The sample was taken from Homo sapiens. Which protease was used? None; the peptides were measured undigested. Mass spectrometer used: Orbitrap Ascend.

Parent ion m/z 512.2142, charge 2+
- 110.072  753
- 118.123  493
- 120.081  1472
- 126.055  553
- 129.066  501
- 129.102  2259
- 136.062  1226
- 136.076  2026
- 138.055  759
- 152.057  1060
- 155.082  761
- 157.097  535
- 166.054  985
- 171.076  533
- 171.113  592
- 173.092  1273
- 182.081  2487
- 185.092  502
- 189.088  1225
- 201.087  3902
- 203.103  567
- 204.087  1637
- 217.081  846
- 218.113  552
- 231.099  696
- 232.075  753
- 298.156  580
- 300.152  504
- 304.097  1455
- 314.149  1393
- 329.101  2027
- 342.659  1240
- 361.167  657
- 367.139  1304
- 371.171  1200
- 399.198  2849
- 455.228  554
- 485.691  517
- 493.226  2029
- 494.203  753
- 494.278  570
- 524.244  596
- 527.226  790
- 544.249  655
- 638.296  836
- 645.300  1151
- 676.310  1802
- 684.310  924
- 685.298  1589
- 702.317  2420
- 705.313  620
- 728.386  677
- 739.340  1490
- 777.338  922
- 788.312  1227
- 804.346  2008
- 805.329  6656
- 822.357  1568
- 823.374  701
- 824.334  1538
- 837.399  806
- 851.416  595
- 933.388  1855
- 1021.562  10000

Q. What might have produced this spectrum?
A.
#1 SEAHVNTCY 0.95

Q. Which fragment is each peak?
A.
182.081: y1
136.076: Imm-Y
204.087: b4-H2O++
824.334: b8-H2O
739.340: b7
189.088: a2
217.081: b2
638.296: b6
110.072: Imm-H
361.167: b7-H2O++
524.244: b5

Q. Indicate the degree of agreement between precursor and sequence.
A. The m/z should be 512.2136 in theory, so the error is +1.1 ppm.